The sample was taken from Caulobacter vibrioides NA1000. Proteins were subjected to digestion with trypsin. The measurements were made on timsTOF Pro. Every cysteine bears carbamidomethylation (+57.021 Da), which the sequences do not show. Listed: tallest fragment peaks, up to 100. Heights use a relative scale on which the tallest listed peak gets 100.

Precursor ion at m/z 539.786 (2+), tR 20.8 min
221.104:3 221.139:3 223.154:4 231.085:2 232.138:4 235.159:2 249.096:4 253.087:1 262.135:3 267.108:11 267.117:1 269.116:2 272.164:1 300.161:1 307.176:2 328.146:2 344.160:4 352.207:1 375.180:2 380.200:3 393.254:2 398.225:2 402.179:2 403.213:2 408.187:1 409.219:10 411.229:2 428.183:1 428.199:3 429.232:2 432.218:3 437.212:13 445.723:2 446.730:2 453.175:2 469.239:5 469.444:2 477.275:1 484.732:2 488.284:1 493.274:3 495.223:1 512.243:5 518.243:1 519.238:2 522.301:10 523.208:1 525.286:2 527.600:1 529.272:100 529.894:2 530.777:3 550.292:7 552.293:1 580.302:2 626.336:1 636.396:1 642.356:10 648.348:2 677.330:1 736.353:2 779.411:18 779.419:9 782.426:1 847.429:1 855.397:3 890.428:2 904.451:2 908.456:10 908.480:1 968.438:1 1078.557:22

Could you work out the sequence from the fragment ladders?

The precursor's neutral mass is 1077.557 Da, given m/z 539.786 and charge 2+.

y series from the C-terminal end, starting value H2O + H+ (19.018):
y2 232.138: +213.120 = possibly G + R, or N + V
y4 432.218: +200.080 = possibly A + E
y5 529.272: +97.054 = P
y6 642.356: +113.084 = L/I
y7 779.419: +137.063 = H
y8 908.456: +129.037 = E
From the last y ion up to MH+: 170.11 = possibly A + V, or G + L/I

The b-ion series, read from the N-terminus, with a start of 1.007 (one proton):
b 300.161: +299.154 = possibly L/I + W
b 437.212: +137.051 = H
b 550.292: +113.080 = L/I
b 847.429: +297.137 = residues not identified by this step
b 904.451: +57.022 = G
MH+ minus water minus the last b ion: 156.10 = R

Putting the steps together: {170.11}EHLP{200.080}GR. This is not a full sequence. Each L may be isoleucine.

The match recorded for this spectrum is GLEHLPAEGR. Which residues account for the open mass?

GL accounts for the 170.11 gap (calc. 170.106).
AE accounts for the 200.080 gap (calc. 200.080).
Peptide mass: 1077.557 Da (calculated).

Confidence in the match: 99%
Identified fragments: 232.138 = y(2); 249.096 = internal EH-H2O; 267.108 = internal EH; 272.164 = a(3); 300.161 = b(3); 344.160 = y(3)-NH3; 409.219 = a(4); 432.218 = y(4); 437.212 = b(4); 445.723 = y(8)-H2O²⁺; 493.274 = internal LEHL; 512.243 = y(5)-NH3; 522.301 = a(5); 529.272 = y(5); 530.777 = prec-H2O²⁺; 550.292 = b(5); 642.356 = y(6); 779.419 = y(7); 847.429 = b(8); 904.451 = b(9); 908.456 = y(8); 1078.557 = prec